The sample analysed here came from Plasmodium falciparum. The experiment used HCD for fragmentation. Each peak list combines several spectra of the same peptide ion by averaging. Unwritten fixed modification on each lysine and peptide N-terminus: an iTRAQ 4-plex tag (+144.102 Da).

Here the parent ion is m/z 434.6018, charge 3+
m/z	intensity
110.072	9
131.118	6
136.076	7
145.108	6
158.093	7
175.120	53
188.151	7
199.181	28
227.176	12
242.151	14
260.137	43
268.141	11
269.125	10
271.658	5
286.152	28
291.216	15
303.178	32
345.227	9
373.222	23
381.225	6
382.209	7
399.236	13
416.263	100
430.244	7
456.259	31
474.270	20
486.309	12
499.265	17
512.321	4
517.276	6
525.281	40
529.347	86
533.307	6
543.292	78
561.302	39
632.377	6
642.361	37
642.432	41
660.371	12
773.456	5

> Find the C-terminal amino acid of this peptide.
That is arginine (R).

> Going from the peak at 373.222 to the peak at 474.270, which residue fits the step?
The two peaks differ by 101.048; this matches threonine (T), residue mass 101.048.

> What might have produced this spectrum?
DLTSVLILQR, probability 99%

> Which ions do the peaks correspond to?
175.120 [y1] | 303.178 [y2] | 416.263 [y3] | 529.347 [y4] | 642.432 [y5] | 260.137 [b1] | 373.222 [b2] | 474.270 [b3] | 561.302 [b4] | 660.371 [b5] | 773.456 [b6] | 158.093 [y1-NH3] | 286.152 [y2-NH3] | 399.236 [y3-NH3] | 512.321 [y4-NH3] | 456.259 [b3-H2O] | 543.292 [b4-H2O] | 642.361 [b5-H2O] | 345.227 [a2] | 533.307 [a4] | 632.377 [a5] | 199.181 [int(LI-CO)] | 227.176 [int(LI)] | 242.151 [int(LQ)] | 145.108 [tag ion]

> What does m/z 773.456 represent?
The ion observed at m/z 773.456 is b6. It represents the first 6 residues (DLTSVL), charge 1+.